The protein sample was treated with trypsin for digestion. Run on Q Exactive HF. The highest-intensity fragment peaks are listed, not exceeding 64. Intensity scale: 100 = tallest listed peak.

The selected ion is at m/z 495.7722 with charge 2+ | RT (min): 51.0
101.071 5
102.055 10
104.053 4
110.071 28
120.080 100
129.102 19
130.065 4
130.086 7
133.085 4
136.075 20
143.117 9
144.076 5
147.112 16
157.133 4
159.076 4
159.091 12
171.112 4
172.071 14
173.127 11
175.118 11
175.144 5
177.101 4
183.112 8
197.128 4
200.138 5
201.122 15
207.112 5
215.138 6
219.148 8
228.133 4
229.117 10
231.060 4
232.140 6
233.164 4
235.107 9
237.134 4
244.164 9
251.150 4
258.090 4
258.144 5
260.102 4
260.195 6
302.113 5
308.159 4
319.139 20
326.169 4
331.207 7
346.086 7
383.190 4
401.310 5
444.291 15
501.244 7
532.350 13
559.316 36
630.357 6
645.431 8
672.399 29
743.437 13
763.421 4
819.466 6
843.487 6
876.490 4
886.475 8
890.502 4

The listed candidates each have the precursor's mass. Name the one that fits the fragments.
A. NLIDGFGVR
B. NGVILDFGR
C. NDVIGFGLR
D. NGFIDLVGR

D fits best. Matching b and y ions: 5 for A, 5 for B, 2 for C and 10 for D.

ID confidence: 0.99
Fragment annotation: 120.080 immonium F; 559.316 y5; 672.399 y6; 319.139 b3; 201.122 internal ID-CO; 444.291 y4; 172.071 b2; 175.118 y1; 229.117 internal ID; 331.207 y3; 819.466 y7; 232.140 y2; 302.113 b3-NH3; 144.076 a2; 876.490 y8